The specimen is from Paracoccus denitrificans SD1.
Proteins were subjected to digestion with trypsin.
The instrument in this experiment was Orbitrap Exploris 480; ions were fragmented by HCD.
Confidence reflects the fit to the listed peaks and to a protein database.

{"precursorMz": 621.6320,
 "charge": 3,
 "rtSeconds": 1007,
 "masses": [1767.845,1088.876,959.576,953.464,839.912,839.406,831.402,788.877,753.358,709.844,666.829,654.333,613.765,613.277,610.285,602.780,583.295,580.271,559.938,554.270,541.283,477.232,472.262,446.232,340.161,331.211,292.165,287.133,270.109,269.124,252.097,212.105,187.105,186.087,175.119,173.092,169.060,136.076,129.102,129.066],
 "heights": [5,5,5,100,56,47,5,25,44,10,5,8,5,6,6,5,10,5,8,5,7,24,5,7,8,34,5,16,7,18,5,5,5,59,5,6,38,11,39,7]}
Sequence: GQTASSSYKPAMAHN(deam)GVR
Reliability: very high
Modified residues: deamidation on N15; Elemental formula: C77H123N25O27S; Calculated mass: 1861.8741 Da; Mass error: +0.0 ppm; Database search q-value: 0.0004; Source protein: Elongation factor P (efp, A1B2K8); Taxon: Paracoccus denitrificans; Measured neutral mass: 1861.874 Da; Order not shown by the fragments: G1-Q2, S6-Y8, P10-M12, G16-V17
Peak labels:
136.08 → imm. Y
169.06 → b2-NH3
173.09 → TA internal
175.12 → y1
186.09 → b2
269.12 → b3-H2O
270.11 → b3-NH3
287.13 → b3
292.17 → YK internal
331.21 → y3
340.16 → b4-H2O
446.23 → y4
477.23 → y9 2+
541.28 → y10 2+
559.94 → y16 3+
583.30 → y5
654.33 → y6
709.84 → y13 2+
753.36 → y14 2+
788.88 → y15 2+
839.41 → y16 2+
839.91 → y16 2+ isotope
953.46 → y9